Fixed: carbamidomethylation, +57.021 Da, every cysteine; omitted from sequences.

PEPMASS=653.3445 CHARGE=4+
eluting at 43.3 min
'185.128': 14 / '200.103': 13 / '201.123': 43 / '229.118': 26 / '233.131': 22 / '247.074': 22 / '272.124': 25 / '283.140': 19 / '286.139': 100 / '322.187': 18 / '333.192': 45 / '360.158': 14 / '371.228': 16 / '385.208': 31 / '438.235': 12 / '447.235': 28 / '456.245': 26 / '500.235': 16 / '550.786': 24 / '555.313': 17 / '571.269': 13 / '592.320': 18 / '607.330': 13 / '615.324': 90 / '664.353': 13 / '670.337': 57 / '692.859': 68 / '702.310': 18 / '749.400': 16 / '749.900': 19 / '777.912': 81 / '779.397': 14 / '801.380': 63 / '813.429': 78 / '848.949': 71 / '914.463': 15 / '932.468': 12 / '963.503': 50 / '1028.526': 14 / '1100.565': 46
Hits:
* VADLGVDMLAAGIGNIHGKYPANWK: 99%
Protein: Fructose-1,6-bisphosphate aldolase, class II (fba, C7G5D8) | Position in protein: 161-185 | Protein's organism: Roseburia intestinalis | Precursor neutral mass: 2609.349 Da | Residues the ladder does not order: V1-D3, L4-G5, G18-Y20, P21-A22, W24-K25
Fragment annotation:
286.139,b3
615.324,y5
777.912,y14 2+
813.429,y15 2+
848.949,y16 2+
692.859,y12 2+
801.380,b8
670.337,b7
963.503,y8
1100.565,y9
333.192,y2
201.123,internal DL-CO
385.208,internal DLGV
447.235,y3
229.118,internal DL
456.245,b5
272.124,internal GVD
550.786,y9 2+
247.074,internal DM
283.140,internal PAN
749.900,y13 2+ M+1
555.313,b6
749.400,y13 2+
914.463,b9
1028.526,y19 2+
185.128,internal LA
360.158,internal DML
664.353,y11 2+
200.103,internal AAG
607.330,y10 2+
438.235,b5-H2O

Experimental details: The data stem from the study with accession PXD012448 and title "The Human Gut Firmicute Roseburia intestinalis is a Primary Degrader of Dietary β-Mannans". The sample was sourced from Roseburia intestinalis L1-82. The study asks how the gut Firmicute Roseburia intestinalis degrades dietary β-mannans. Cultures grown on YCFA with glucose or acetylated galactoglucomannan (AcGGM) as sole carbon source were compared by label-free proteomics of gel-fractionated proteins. Recorded for this sample: strain: L1-82; genome: PRJNA30005; medium: YCFA with 0.5% acetylated galactoglucomannan; time: mid-exponential phase. Digested with trypsin. Instrument used: Q Exactive. Fragmentation used: HCD.